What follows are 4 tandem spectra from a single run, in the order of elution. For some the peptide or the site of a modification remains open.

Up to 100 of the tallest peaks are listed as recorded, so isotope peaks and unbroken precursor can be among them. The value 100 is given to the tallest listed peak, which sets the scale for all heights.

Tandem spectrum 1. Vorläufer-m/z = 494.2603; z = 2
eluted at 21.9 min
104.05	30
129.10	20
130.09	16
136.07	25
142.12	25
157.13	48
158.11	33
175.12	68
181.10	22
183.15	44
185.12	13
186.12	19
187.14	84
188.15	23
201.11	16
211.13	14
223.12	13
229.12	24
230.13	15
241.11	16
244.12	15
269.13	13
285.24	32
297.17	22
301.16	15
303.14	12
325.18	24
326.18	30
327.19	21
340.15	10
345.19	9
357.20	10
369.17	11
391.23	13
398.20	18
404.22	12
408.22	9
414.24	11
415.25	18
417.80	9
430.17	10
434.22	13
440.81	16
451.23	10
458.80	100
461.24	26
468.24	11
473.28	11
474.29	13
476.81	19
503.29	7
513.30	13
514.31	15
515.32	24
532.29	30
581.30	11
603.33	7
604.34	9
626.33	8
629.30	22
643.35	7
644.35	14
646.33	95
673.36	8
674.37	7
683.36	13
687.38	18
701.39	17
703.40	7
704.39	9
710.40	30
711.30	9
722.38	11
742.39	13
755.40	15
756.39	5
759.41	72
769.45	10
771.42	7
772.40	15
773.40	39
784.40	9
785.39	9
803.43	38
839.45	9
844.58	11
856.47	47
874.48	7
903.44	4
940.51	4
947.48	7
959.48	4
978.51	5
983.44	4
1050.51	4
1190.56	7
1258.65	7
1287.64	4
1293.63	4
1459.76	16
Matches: {"MPLNAGSAAR": 0.90}
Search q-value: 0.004 | Protein: Transcriptional regulator (Cgl1314, Q8NQV8) | Position in protein: 138-147 | Species: Corynebacterium glutamicum
Fragment annotation: y1+ at 175.12 | y4+ at 404.22 | y5+ at 461.24 | y6+ at 532.29 | y7+ at 646.33 | y8+ at 759.41 | y9+ at 856.47 | y7-NH3+ at 629.30 | y8-NH3+ at 742.39 | y9-NH3+ at 839.45 | a2+ at 201.11 | M immonium at 104.05

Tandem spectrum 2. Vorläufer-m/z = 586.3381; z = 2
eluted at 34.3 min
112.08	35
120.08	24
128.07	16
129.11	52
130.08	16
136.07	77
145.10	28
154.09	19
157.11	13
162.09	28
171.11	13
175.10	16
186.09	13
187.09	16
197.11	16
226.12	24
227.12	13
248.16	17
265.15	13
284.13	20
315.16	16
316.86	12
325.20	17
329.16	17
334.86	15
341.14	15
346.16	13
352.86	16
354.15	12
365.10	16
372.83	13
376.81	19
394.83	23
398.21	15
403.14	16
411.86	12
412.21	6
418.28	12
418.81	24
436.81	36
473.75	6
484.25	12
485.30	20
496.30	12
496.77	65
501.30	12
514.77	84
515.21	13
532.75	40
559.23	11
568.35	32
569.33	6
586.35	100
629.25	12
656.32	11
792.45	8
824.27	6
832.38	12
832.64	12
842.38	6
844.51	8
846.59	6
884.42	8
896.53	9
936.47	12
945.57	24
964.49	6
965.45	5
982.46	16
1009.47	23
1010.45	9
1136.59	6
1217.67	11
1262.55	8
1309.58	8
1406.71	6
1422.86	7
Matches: none found

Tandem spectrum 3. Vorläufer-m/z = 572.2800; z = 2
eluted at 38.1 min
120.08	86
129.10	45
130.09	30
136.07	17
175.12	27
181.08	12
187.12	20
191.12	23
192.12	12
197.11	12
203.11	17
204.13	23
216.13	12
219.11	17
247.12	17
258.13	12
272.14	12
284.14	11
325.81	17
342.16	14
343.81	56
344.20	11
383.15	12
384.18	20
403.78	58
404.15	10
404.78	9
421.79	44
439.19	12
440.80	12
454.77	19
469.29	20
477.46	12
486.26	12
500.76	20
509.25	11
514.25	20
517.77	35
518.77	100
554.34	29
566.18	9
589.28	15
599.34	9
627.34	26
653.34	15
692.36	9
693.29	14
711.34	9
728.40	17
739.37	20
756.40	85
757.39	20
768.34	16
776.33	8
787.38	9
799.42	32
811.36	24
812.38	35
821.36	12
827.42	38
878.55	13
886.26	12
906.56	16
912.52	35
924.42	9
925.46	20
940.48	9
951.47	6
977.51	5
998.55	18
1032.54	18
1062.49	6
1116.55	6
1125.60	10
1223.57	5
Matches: no peptide assigned

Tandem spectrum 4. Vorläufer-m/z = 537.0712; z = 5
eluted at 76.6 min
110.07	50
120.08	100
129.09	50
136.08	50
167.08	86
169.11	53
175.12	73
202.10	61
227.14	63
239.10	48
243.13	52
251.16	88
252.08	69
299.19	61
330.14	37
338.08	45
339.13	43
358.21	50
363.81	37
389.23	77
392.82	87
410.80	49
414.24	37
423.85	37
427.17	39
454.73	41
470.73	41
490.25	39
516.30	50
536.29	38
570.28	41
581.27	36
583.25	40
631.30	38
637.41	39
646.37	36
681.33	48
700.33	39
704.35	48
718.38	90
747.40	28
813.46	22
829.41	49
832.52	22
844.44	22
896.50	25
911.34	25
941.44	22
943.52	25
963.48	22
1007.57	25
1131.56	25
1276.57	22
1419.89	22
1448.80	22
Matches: unidentified

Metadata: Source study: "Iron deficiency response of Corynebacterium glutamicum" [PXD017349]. Taxon: Corynebacterium glutamicum ATCC 13032. The study examines how the soil bacterium Corynebacterium glutamicum adjusts its proteome to iron limitation during growth in glucose minimal medium. Wild-type cells were grown with regular (36 µM) or low (1 µM) iron in biological triplicates, with technical replicates, and harvested in late exponential phase. They were analysed by shotgun nanoLC-MS/MS and SWATH-MS quantification. Sample conditions: strain: ATCC 13032; genotype: wild type; material: cells; medium: glucose minimal medium; time: late exponential phase; treatment: regular iron; dose: 36 µM iron. Proteins were cut into peptides with trypsin. Measured on TripleTOF 6600.